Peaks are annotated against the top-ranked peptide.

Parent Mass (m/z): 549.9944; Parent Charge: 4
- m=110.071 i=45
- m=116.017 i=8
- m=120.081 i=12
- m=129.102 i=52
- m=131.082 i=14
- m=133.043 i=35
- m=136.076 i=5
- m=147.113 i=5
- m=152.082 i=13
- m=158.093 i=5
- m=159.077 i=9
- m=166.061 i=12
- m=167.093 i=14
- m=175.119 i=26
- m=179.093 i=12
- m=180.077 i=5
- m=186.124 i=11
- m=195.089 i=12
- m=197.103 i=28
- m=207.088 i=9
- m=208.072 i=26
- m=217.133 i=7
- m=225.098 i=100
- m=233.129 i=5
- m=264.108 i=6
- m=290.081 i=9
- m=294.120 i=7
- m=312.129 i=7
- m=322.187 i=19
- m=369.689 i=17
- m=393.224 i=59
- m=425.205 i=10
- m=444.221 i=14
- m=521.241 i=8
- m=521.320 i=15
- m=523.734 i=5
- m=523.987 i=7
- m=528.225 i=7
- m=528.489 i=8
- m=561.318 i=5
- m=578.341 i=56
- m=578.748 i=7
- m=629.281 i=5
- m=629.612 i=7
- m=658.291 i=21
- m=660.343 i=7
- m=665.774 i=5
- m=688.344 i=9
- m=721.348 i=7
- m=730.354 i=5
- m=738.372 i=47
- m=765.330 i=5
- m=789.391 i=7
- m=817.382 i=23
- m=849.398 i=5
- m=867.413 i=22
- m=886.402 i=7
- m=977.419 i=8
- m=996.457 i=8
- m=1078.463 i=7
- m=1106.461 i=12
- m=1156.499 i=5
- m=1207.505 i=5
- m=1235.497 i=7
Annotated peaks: 175.119 y(1), 322.187 y(2), 393.224 y(3), 521.320 y(4), 578.341 y(5), 738.372 y(6), 369.689 y(6)++, 867.413 y(7), 996.457 y(8), 578.748 y(9)++, 765.330 y(12)++, 629.281 y(15)+++, 658.291 y(16)+++, 225.098 b(2), 312.129 b(3), 521.241 b(9)++, 665.774 b(11)++, 158.093 y(1)-NH3, 561.318 y(5)-NH3, 721.348 y(6)-NH3, 849.398 y(7)-H2O, 425.205 y(7)-H2O++, 207.088 b(2)-H2O, 294.120 b(3)-H2O, 197.103 a(2), 131.082 internal-SA-CO, 159.077 internal-SA, 186.124 internal-GK, 290.081 internal-EC(cam), 444.221 internal-SAER, 110.071 imm. H, 120.081 imm. F, 133.043 imm. C(cam), 629.612 y(15)+++ iso1
Hits:
1) SHSAERPFEC(cam)EEC(cam)GKAFR, 99%
PTMs: carbamidomethylation on C10 and carbamidomethylation on C13 | Formula: C91H137N29O31S2 | Monoisotopic mass: 2195.9477 Da | Precursor mass error: +0.4 ppm | Intensity explained: 68% | Stretches of unproven order: S1-H2, A4-R6, P7-E9

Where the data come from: Sample details: run type: standard. Precursor fragmentation: HCD. Sample: chemically synthesised peptides.